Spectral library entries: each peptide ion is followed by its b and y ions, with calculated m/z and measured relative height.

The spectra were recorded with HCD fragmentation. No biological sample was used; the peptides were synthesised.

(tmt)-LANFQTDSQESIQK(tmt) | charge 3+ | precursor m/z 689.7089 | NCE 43
[343.254, 360] "b1"
[376.276, 619] "y1"
[414.291, 360] "b2"
[504.334, 639] "y2"
[528.334, 999] "b3"
[617.418, 160] "y3"
[675.403, 390] "b4"
[704.450, 230] "y4"
[803.461, 270] "b5"
[833.493, 90] "y5"
[904.509, 50] "b6"
[1019.536, 130] "b7"
[1106.568, 40] "b8"

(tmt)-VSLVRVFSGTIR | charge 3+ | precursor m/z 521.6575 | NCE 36
[175.119, 999] "y1"
[288.203, 45] "y2"
[329.239, 136] "b1"
[392.766, 454] "b5(2+)"
[416.271, 182] "b2"
[446.272, 182] "y4"
[468.275, 45] "y8(2+)"
[515.834, 91] "b7(2+)"
[517.809, 45] "y9(2+)"
[529.355, 772] "b3"
[533.304, 545] "y5"
[559.350, 45] "b8(2+)"
[587.861, 272] "b9(2+)"
[617.867, 363] "y11(2+)"
[628.423, 182] "b4"
[638.385, 999] "b10(2+)"
[680.373, 590] "y6"
[694.927, 363] "b11(2+)"
[779.441, 454] "y7"

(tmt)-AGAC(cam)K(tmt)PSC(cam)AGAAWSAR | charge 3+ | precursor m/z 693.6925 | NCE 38
[175.119, 829] "y1"
[246.156, 90] "y2"
[301.207, 330] "b1"
[333.188, 170] "y3"
[358.229, 220] "b2"
[429.266, 320] "b3"
[473.781, 659] "b5(2+)"
[519.267, 110] "y4"
[565.823, 100] "b7(2+)"
[589.297, 240] "b4"
[590.305, 190] "y5"
[645.839, 240] "b8(2+)"
[661.342, 80] "y6"
[681.357, 170] "b9(2+)"
[709.868, 519] "b10(2+)"
[718.363, 310] "y7"
[745.386, 669] "b11(2+)"
[745.890, 519] "y12(2+)"
[780.905, 619] "b12(2+)"
[789.400, 450] "y8"
[825.906, 120] "y13(2+)"
[861.424, 90] "y14(2+)"
[889.935, 340] "y15(2+)"
[949.431, 110] "y9"
[952.979, 270] "b15(2+)"
[1036.463, 190] "y10"
[1133.516, 999] "y11"

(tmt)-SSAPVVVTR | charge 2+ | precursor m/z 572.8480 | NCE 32
[175.119, 739] "y1"
[276.167, 90] "y2"
[317.202, 250] "b1"
[335.716, 10] "y6(2+)"
[375.235, 70] "y3"
[404.234, 200] "b2"
[475.271, 539] "b3"
[670.425, 420] "y6"
[671.393, 989] "b5"
[741.462, 190] "y7"
[770.461, 999] "b6"
[828.494, 350] "y8"
[869.529, 430] "b7"
[970.577, 250] "b8"

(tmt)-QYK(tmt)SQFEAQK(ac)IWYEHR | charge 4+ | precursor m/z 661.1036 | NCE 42
[120.081, 240] "immonium F"
[156.593, 30] "y2(2+)"
[175.119, 819] "y1"
[302.646, 20] "y4(2+)"
[312.178, 869] "y2"
[358.229, 260] "b1"
[395.685, 30] "y5(2+)"
[439.779, 250] "b3(2+)"
[441.220, 240] "y3"
[452.227, 20] "y6(2+)"
[483.295, 210] "b4(2+)"
[521.292, 80] "b2"
[547.324, 809] "b5(2+)"
[604.284, 519] "y4"
[620.858, 450] "b6(2+)"
[685.379, 999] "b7(2+)"
[720.898, 390] "b8(2+)"
[734.398, 20] "b13(3+)"
[784.927, 500] "b9(2+)"
[790.363, 819] "y5"
[869.980, 30] "b10(2+)"
[878.550, 40] "b3"
[903.447, 270] "y6"
[965.582, 40] "b4"
[1073.553, 90] "y7"
[1093.641, 70] "b5"
[1240.709, 20] "b6"
[1369.752, 30] "b7"
[1440.789, 20] "b8"

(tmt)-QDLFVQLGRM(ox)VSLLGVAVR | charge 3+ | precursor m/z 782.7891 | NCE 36
[120.081, 166] "immonium F"
[175.119, 999] "y1"
[358.229, 333] "b1"
[473.256, 833] "b2"
[501.314, 166] "y5"
[586.340, 333] "b3"
[614.398, 166] "y6"
[643.875, 333] "b9(2+)"
[733.408, 666] "b4"
[814.515, 500] "y8"
[832.477, 500] "b5"
[913.583, 333] "y9"
[937.556, 333] "y17(2+)"
[952.037, 333] "b15(2+)"
[960.535, 500] "b6"
[1001.571, 166] "b16(2+)"
[1037.090, 166] "b17(2+)"

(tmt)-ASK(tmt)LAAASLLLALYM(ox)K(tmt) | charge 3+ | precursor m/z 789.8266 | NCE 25
[343.691, 20] "y3(2+)"
[376.276, 160] "y1"
[400.233, 30] "y4(2+)"
[435.751, 20] "y5(2+)"
[465.313, 20] "b5(2+)"
[492.293, 30] "y6(2+)"
[500.831, 40] "b6(2+)"
[523.311, 240] "y2"
[536.350, 80] "b7(2+)"
[548.836, 20] "y7(2+)"
[579.866, 70] "b8(2+)"
[636.408, 210] "b9(2+)"
[686.374, 519] "y3"
[692.950, 589] "b10(2+)"
[749.492, 759] "b11(2+)"
[785.011, 999] "b12(2+)"
[799.459, 330] "y4"
[841.553, 749] "b13(2+)"
[870.496, 330] "y5"
[923.084, 260] "b14(2+)"
[983.580, 170] "y6"
[996.602, 110] "b15(2+)"
[1096.664, 80] "y7"
[1271.809, 20] "b9"
[1296.780, 10] "y9"
[1367.817, 10] "y10"
[1384.893, 20] "b10"
[1497.977, 10] "b11"

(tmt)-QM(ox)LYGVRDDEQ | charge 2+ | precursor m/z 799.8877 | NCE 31
[147.076, 191] "y1"
[276.119, 29] "y2"
[358.229, 543] "b1"
[391.146, 15] "y3"
[505.264, 132] "b2"
[547.305, 118] "b7(2+)"
[604.818, 264] "b8(2+)"
[618.348, 132] "b3"
[662.332, 999] "b9(2+)"
[726.853, 514] "b10(2+)"
[761.342, 29] "y6"
[781.412, 176] "b4"
[818.364, 191] "y7"
[838.433, 88] "b5"
[937.501, 103] "b6"
[981.427, 132] "y8"
[1094.511, 103] "y9"
[1241.547, 59] "y10"

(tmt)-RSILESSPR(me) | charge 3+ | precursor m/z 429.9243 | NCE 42
[143.597, 40] "y2(2+)"
[187.113, 20] "y3(2+)"
[189.135, 999] "y1"
[193.639, 609] "b1(2+)"
[237.155, 500] "b2(2+)"
[286.187, 509] "y2"
[293.697, 220] "b3(2+)"
[350.239, 160] "b4(2+)"
[373.219, 260] "y3"
[386.271, 90] "b1"
[414.761, 460] "b5(2+)"
[458.277, 290] "b6(2+)"
[460.251, 999] "y4"
[473.303, 270] "b2"
[501.793, 70] "b7(2+)"
[586.387, 80] "b3"
[589.294, 669] "y5"
[699.471, 40] "b4"
[702.378, 260] "y6"
[815.462, 50] "y7"
[828.514, 50] "b5"
[902.494, 70] "y8"

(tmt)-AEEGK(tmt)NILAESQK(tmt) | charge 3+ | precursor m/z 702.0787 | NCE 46
[301.207, 649] "b1"
[376.276, 849] "y1"
[430.250, 809] "b2"
[487.290, 400] "b5(2+)"
[504.334, 340] "y2"
[509.311, 50] "y7(2+)"
[544.311, 999] "b6(2+)"
[559.292, 569] "b3"
[591.366, 719] "y3"
[600.853, 470] "b7(2+)"
[616.314, 310] "b4"
[657.395, 250] "b8(2+)"
[692.914, 140] "b9(2+)"
[720.409, 320] "y4"
[757.435, 80] "b10(2+)"
[791.446, 490] "y5"
[902.514, 150] "y12(2+)"
[904.530, 370] "y6"
[973.572, 100] "b5"
[1087.615, 240] "b6"
[1131.657, 90] "y8"
[1200.699, 90] "b7"
[1313.783, 50] "b8"